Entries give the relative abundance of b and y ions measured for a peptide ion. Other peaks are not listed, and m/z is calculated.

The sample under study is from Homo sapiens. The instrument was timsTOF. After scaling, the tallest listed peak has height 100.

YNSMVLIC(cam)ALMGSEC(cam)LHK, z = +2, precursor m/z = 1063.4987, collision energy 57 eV
278.114 65 b2
284.172 100 y2
365.146 43 b3
496.186 50 b4
557.286 16 y4
595.254 59 b5
686.329 27 y5
708.339 65 b6
773.361 58 y6
821.423 14 b7
830.383 47 y7
961.423 37 y8
1052.490 35 b9
1074.507 11 y9
1145.544 22 y10
1305.575 34 y11
1418.659 14 y12
1531.743 17 y13

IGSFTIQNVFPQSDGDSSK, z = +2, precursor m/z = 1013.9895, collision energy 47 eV
493.225 70 y5
506.261 48 b5
608.252 58 y6
619.345 46 b6
695.284 44 y7
747.404 32 b7
920.396 100 y9
960.515 39 b9
1067.464 51 y10
1107.583 6 b10
1166.532 41 y11
1280.575 33 y12
1332.695 51 b12
1408.634 56 y13

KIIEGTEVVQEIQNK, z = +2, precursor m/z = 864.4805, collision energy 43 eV
355.270 62 b3
389.214 75 y3
484.313 100 b4
502.298 49 y4
541.334 49 b5
631.341 41 y5
759.400 91 y6
771.425 77 b7
858.468 31 y7
870.493 97 b8
957.536 21 y8
969.562 49 b9
1086.579 17 y9
1097.620 75 b10
1226.663 91 b11
1244.648 10 y11
1467.805 46 b13

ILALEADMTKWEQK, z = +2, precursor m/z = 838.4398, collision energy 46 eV
298.213 57 b3
590.293 67 y4
718.388 59 y5
819.436 100 y6
857.444 64 b8
958.491 44 b9
1065.503 54 y8
1136.541 8 y9
1265.583 72 y10
1378.667 76 y11

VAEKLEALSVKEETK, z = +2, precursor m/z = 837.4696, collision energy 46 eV
300.155 34 b3
428.250 30 b4
541.334 100 b5
634.341 55 y5
670.377 76 b6
733.409 45 y6
741.414 50 b7
820.441 38 y7
854.498 36 b8
933.525 49 y8
941.530 30 b9
1004.562 35 y9
1133.605 5 y10
1297.736 31 b12
1374.784 27 y12
1527.826 7 b14

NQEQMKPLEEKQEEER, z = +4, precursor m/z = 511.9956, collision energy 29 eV
372.151 9 b3
409.704 37 y6 2+
433.204 4 y3
500.210 13 b4
538.746 20 y8 2+
562.247 37 y4
595.288 37 y9 2+
614.287 20 b10 2+
643.815 100 y10 2+
690.305 41 y5
707.862 28 y11 2+
818.400 46 y6
947.443 21 y7
1076.485 16 y8
1286.622 7 y10

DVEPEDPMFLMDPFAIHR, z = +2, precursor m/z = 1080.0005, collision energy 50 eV
344.145 100 b3
496.299 24 y4
570.241 92 b5
643.367 50 y5
685.268 57 b6
740.420 75 y6
855.447 65 y7
913.361 33 b8
986.488 63 y8
1099.572 58 y9
1173.513 68 b10
1246.640 38 y10
1419.581 77 b12

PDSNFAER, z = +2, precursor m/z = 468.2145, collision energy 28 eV
213.087 22 b2
300.119 10 b3
304.162 14 y2
375.199 12 y3
414.162 29 b4
522.267 28 y4
561.230 7 b5
632.267 11 b6
636.310 19 y5
723.342 64 y6
761.310 13 b7
838.369 100 y7

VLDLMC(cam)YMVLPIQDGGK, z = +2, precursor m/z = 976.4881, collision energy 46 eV
328.187 53 b3
376.183 100 y4
441.271 35 b4
504.241 8 y5
572.311 39 b5
714.378 53 y7
732.342 23 b6
827.462 35 y8
895.405 71 b7
926.531 40 y9
1026.446 41 b8
1057.571 40 y10
1125.514 44 b9
1220.634 21 y11
1380.665 41 y12

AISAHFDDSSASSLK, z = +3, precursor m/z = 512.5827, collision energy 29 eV
260.197 25 y2
347.229 4 y3
434.261 40 y4
480.257 41 b5
505.298 25 y5
592.330 20 y6
597.275 100 y11 2+
627.325 77 b6
632.794 28 y12 2+
676.310 87 y13 2+
679.362 19 y7
732.852 36 y14 2+
794.389 17 y8
857.379 39 b8
909.416 19 y9
1056.484 79 y10
1193.543 4 y11
1351.612 36 y13

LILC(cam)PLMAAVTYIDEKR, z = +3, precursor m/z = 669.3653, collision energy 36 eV
227.175 64 b2
340.259 34 b3
432.257 52 y3
462.743 71 y7 2+
500.290 63 b4
547.283 37 y4
648.834 54 y11 2+
660.367 65 y5
710.427 44 b6
753.903 57 y13 2+
823.431 39 y6
833.918 51 y14 2+
924.479 39 y7
1023.547 35 y8
1094.584 100 y9
1165.621 42 y10
1296.662 57 y11
1409.746 28 y12
1506.798 48 y13

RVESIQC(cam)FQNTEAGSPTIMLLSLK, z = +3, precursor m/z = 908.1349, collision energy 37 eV
347.229 42 y3
460.313 100 y4
472.251 42 b4
508.315 49 y9 2+
574.779 50 b9 2+
585.336 38 b5
615.860 23 y12 2+
631.801 58 b10 2+
682.325 70 b11 2+
704.438 32 y6
713.394 57 b6
746.846 81 b12 2+
782.365 60 b13 2+
810.875 58 b14 2+
817.522 27 y7
851.956 65 y16 2+
873.425 54 b7
918.569 28 y8
1005.505 32 y18 2+
1015.622 51 y9
1020.493 11 b8
1102.654 14 y10
1132.046 30 b20 2+
1148.552 7 b9
1159.676 64 y11
1230.713 6 y12
1262.595 27 b10
1359.755 32 y13
1492.685 24 b12